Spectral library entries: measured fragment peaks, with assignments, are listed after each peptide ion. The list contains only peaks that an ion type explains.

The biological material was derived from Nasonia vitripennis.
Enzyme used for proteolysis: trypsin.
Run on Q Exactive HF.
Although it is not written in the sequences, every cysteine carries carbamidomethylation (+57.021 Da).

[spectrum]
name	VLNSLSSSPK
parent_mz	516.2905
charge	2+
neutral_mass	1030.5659
# mass/charge|Abundance %|label
72.081|41.0|immonium V
84.081|13.3|immonium K-NH3
86.097|100.0|immonium L/I
87.056|5.9|immonium N
129.102|24.0|y1-H2O
130.086|9.2|y1-NH3
147.112|15.4|y1
185.165|89.0|a2
202.081|2.3|internal NS
213.159|29.1|b2
226.155|2.0|y2-H2O
228.135|4.6|internal LN
244.165|16.3|y2
315.166|5.2|internal LNS
331.197|4.9|y3
401.212|1.9|y8-H2O(2+)
402.195|2.6|internal NSLS
418.228|3.0|y4
457.745|2.0|y9-H2O(2+)
505.261|15.3|y5
507.278|10.3|prec-H2O(2+)
507.779|10.8|prec-NH3(2+)
618.348|8.6|y6
705.376|18.0|y7
801.408|2.6|y8-H2O
802.395|9.9|y8-NH3
819.421|58.3|y8
932.496|6.3|y9
How sure: 99%

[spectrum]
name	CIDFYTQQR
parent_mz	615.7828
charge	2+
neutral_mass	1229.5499
# mass/charge|Abundance %|label
86.097|14.9|immonium L/I
101.071|2.3|immonium Q
120.081|14.6|immonium F
133.043|14.5|a1
136.075|11.3|immonium Y
175.119|11.3|y1
246.126|100.0|a2
274.122|13.1|b2
286.150|2.5|y2-NH3
303.176|2.3|y2
371.140|2.3|b3-H2O
389.148|20.8|b3
431.236|3.9|y3
508.220|2.3|a4
532.283|16.6|y4
536.215|1.3|b4
606.775|1.1|prec-H2O(2+)
607.274|1.3|prec-H2O(2+) 13C
695.346|21.4|y5
842.413|25.0|y6
940.421|3.7|y7-NH3
957.440|70.8|y7
1070.522|3.0|y8
How sure: 99%

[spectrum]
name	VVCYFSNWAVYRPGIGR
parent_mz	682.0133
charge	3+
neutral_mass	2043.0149
# mass/charge|Abundance %|label
159.091|3.2|immonium W
171.149|48.5|a2
175.119|6.6|y1
199.144|16.0|b2
260.106|4.2|internal VC
268.166|4.1|internal PGI
296.106|24.5|internal CY-CO
324.100|9.8|internal CY
359.174|14.9|b3
423.167|2.2|internal VCY
459.268|2.5|y8(2+)
471.167|4.5|internal CYF
494.786|5.3|y9(2+)
499.298|11.1|y5
587.826|5.7|y10(2+)
644.849|8.7|y11(2+)
688.365|40.8|y12(2+)
753.391|4.2|y13-NH3(2+)
761.898|79.7|y13(2+)
801.434|5.6|y7-NH3
834.918|2.5|y14-NH3(2+)
843.430|63.1|y14(2+)
900.506|4.5|y8-NH3
914.437|3.6|y15-H2O(2+)
914.933|5.8|y15-NH3(2+)
923.446|100.0|y15(2+)
971.539|6.0|y9-NH3
972.980|6.6|y16(2+)
How sure: 99%